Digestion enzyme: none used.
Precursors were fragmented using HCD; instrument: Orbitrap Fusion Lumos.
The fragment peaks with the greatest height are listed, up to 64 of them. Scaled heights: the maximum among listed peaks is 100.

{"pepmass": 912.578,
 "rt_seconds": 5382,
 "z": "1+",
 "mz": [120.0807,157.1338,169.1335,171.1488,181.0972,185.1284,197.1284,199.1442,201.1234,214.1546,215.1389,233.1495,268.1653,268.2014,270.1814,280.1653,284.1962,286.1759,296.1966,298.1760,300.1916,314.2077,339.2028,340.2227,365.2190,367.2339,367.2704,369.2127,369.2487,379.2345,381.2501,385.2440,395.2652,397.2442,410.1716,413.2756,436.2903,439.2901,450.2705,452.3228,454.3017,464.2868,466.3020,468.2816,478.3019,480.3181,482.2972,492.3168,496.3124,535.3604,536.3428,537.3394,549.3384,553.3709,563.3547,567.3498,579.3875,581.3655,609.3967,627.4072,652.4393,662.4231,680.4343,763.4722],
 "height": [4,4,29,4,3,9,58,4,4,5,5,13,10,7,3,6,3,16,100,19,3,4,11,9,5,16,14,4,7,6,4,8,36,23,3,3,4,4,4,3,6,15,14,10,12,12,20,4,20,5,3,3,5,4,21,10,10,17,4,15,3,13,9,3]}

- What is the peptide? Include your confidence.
  ALTPVVVTL (confidence 0.99)

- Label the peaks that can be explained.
  157.1338: a2
185.1284: b2
215.1389: y2-H2O
233.1495: y2
280.1653: int. TPV-H2O
286.1759: b3
296.1966: int. PVV
298.1760: int. TPV
300.1916: int. VVT
314.2077: y3-H2O
365.2190: b4-H2O
395.2652: int. PVVV
397.2442: int. TPVV
413.2756: y4-H2O
454.3017: a5
464.2868: b5-H2O
482.2972: b5
496.3124: int. PVVVT
553.3709: a6
563.3547: b6-H2O
581.3655: b6
609.3967: y6-H2O
627.4072: y6
652.4393: a7
662.4231: b7-H2O
680.4343: b7
763.4722: b8-H2O

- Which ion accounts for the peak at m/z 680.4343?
  That peak, m/z 680.4343, is b7: the first 7 residues (ALTPVVV), charge 1+.